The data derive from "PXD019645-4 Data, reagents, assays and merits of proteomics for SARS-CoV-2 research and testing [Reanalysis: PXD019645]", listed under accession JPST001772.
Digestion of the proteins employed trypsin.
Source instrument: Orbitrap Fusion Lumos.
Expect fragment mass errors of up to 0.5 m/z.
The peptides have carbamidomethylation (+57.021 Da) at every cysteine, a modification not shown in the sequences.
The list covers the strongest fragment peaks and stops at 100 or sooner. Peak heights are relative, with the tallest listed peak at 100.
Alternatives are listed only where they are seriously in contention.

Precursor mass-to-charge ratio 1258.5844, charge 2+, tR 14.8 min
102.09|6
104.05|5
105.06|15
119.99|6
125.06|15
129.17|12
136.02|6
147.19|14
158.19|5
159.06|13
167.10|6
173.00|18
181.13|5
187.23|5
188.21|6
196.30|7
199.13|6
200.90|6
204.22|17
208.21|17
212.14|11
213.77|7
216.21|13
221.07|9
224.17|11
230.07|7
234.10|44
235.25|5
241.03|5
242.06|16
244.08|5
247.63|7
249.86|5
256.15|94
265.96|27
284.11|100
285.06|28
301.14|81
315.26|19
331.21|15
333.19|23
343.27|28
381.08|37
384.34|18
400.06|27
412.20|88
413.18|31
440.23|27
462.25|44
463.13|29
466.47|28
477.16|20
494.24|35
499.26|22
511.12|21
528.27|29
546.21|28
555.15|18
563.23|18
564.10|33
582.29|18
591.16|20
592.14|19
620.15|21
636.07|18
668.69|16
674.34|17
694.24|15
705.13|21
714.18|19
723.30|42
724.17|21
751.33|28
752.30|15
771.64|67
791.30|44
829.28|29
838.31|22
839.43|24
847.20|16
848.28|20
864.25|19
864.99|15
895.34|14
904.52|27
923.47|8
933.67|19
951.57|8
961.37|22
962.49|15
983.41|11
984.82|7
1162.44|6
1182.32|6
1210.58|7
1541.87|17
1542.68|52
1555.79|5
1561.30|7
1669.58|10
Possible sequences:
  SCGDGSPWQPPADLSGLSIEEVSK (0.99)
Chemical formula: C107H166N28O40S
Share of listed intensity explained: 27%
Backbone bonds with an ion: 14 of 23
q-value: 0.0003
Order not shown by the fragments: S1-G5, P7-W8, A12-S15, S18-I19
Peak annotations: y(1) = 147.19; y(2) = 234.10; y(3) = 333.19; y(4) = 462.25; y(5) = 591.16; y(7) = 791.30; y(8) = 904.52; y(9) = 961.37; y(13)^2 = 674.34; y(14)^2 = 723.30; y(15) = 1541.87; y(15)^2 = 771.64; y(16) = 1669.58; b(5) = 477.16; b(6) = 564.10; b(8) = 847.20; b(15) = 1555.79; y(1)-H2O = 129.17; b(2)-H2O = 230.07; b(6)-H2O = 546.21; b(8)-H2O = 829.28; Imm-W = 159.06; y(9)+i = 962.49